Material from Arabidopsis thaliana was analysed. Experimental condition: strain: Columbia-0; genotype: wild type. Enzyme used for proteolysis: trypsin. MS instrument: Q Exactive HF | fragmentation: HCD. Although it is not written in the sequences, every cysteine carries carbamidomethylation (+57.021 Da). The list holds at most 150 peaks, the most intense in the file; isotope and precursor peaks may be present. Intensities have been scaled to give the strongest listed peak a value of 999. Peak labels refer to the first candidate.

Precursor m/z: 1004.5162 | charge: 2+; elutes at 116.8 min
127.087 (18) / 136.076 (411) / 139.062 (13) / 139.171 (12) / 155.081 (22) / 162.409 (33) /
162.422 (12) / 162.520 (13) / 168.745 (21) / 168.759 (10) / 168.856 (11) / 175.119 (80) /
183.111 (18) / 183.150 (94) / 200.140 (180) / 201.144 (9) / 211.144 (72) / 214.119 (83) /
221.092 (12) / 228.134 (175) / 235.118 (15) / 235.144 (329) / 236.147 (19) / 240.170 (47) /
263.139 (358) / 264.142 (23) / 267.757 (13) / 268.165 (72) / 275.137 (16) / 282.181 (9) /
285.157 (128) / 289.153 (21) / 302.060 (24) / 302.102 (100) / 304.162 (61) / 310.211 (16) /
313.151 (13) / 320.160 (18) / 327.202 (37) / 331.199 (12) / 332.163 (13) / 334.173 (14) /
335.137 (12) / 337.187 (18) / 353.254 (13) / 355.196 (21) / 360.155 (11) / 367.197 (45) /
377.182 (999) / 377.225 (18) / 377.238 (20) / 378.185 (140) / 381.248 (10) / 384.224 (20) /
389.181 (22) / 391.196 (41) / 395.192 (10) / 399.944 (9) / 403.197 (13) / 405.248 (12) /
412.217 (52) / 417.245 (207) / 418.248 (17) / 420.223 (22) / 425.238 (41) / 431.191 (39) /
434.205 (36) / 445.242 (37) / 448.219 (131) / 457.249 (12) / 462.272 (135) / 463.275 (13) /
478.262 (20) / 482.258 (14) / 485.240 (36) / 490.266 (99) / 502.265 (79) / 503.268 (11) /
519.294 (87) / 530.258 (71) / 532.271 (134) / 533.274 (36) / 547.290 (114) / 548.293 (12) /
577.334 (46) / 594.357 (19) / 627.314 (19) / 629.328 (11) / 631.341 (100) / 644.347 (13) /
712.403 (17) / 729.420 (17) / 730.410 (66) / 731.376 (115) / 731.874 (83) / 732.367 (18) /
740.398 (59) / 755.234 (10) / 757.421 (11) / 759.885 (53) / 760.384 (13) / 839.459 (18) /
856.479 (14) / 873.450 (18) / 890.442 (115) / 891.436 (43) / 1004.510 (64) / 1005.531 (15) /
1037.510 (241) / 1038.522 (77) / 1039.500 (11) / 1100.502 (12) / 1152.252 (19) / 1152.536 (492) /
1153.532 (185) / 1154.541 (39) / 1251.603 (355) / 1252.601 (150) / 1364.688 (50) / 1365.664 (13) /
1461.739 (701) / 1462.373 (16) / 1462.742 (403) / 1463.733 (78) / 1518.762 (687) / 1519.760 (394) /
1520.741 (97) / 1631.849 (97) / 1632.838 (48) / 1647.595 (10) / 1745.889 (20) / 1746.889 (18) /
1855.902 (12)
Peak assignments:
  175.119 y1 +R
  304.162 y2 +E
  417.245 y3 +L
  532.271 y4 +D
  631.341 y5 +V
  730.410 y6 +V
  890.442 y7 +C
  1037.510 y8 +F
  1152.536 y9 +D
  1251.603 y10 +V
  1364.688 y11 +I
  1461.739 y12 +P
  731.376 y12^2+
  1518.762 y13 +G
  759.885 y13^2+
  1631.849 y14 +L
  1745.889 y15 +N
  873.450 y15^2+
  263.139 b2 +YV
  377.182 b3 +N
  490.266 b4 +L
  547.290 b5 +G
  644.347 b6 +P
  757.421 b7 +I
  712.403 y6-H2O
  360.155 b3-NH3
  530.258 b5-NH3
  627.314 b6-NH3
  740.398 b7-NH3
  839.459 b8-NH3
  235.144 a2
  462.272 a4
  519.294 a5
  1004.510 parent^2+
  127.087 GP-CO internal
  155.081 GP internal
  183.150 PI-CO internal
  200.140 NL-CO internal
  211.144 PI internal
  214.119 VN internal
  228.134 NL internal
  268.165 LGP internal
  285.157 NLG internal
  310.211 PIV internal
  327.202 VNL internal
  381.248 LGPI internal
  384.224 VNLG internal
  425.238 PIVD internal
  136.076 imm(Y)
  201.144 NL-CO internal isotope
  236.147 a2 isotope
  264.142 b2 isotope
  378.185 b3 isotope
  418.248 y3 isotope
  463.275 a4 isotope
  533.274 y4 isotope
  548.293 b5 isotope
  731.874 y12^2+ isotope
  760.384 y13^2+ isotope
  1038.522 y8 isotope
  1153.532 y9 isotope
  1154.541 y9 2nd isotope
  1252.601 y10 isotope
  1462.742 y12 isotope
  1463.733 y12 2nd isotope
  1519.760 y13 isotope
  1746.889 y15 isotope
Putative IDs: {"YVNLGPIVDFCVVDLER": "99%"}
Modifications: only the fixed ones; Mass error: +2.1 ppm; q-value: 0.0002